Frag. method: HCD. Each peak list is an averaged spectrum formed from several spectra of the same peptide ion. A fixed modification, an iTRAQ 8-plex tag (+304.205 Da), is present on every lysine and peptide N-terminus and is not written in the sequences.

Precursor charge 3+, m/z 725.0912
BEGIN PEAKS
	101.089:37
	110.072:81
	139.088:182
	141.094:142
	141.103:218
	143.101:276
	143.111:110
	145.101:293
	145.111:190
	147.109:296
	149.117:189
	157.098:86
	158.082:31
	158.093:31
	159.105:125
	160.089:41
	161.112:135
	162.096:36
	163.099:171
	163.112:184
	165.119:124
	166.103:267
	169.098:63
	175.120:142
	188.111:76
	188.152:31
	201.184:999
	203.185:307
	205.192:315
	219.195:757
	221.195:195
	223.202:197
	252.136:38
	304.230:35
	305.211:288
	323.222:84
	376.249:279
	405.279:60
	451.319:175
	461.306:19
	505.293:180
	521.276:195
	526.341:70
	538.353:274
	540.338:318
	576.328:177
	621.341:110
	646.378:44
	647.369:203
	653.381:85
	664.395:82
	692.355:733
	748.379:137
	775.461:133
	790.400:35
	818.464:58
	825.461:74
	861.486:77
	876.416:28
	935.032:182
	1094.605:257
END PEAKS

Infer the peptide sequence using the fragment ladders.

The uncharged mass of the precursor at m/z 725.0912 (3+) is 2172.252 Da.

From the C-terminus, the y series, with water plus one proton (19.018) as its origin:
y1 451.319: +432.301 = K(+304.21)
y2 538.353: +87.034 = S
y3 653.381: +115.028 = D
y5 825.461: +172.080 = possibly A + T (order not shown)
y(n) 1094.605: +269.144 = unidentified residues
Between the last y ion and the whole peptide (MH+): 1078.65 = unidentified residues

b ladder as read from the N-terminus, with a proton (1.007) as the base:
b1 376.249: +375.242 = A with the terminal +304.21
b2 505.293: +129.044 = E
b3 576.328: +71.035 = A
b4 647.369: +71.041 = A

From b 647.369, y 1094.605 and the neutral mass: 432.29 = K(+304.21)

Combined: AEAAK<269.144><172.080>DSK. These steps give only the mass of each gap.

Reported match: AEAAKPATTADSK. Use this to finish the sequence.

269.144 = PAT (calculated 269.138)
172.080 = TA (calculated 172.085)
Total: 2172.252 Da calculated, 2172.252 Da from the precursor.

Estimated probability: 99%
Marked peaks:
ion	m/z
b5^2	540.338
cleaved tag	305.211
b1	376.249
y2	538.353
y8	1094.605
b4	647.369
b2	505.293
b3	576.328
y1	451.319
y3	653.381
y5	825.461
b11^2	818.464